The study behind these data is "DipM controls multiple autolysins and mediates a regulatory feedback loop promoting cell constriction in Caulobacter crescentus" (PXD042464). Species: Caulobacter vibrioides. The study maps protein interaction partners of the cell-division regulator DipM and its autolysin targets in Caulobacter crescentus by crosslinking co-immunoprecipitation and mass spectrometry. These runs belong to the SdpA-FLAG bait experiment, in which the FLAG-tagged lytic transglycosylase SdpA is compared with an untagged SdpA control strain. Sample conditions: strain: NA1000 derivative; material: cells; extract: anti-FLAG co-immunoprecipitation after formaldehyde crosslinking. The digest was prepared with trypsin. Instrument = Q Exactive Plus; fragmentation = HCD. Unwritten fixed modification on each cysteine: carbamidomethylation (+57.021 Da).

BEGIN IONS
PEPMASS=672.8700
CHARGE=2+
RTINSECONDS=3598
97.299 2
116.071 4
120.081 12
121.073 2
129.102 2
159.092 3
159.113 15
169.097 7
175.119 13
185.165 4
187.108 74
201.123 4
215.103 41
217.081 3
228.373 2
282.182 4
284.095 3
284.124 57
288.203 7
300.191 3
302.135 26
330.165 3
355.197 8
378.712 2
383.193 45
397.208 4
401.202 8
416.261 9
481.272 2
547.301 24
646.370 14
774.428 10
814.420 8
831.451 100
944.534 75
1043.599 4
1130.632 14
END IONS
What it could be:
1. DVSVLGQVMQLR, near certain, 99%
Elemental formula: C57H101N17O18S
Theoretical neutral mass: 1343.7231 Da
Precursor mass error: +1.7 ppm
Share of listed intensity explained: 86%
Cleavages seen: 10 of 11
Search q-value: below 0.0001
Species: Caulobacter vibrioides
Precursor neutral mass: 1343.725 Da
Fragment matches:
y(1)+	175.119
y(2)+	288.203
y(3)+	416.261
y(4)+	547.301
y(5)+	646.370
y(6)+	774.428
y(7)+	831.451
y(8)+	944.534
y(9)+	1043.599
y(10)+	1130.632
b(2)+	215.103
b(3)+	302.135
b(4)+	401.202
y(7)-NH3+	814.420
b(3)-H2O+	284.124
b(4)-H2O+	383.193
a(2)+	187.108
internal-SVL-H2O	282.182
internal-SVL	300.191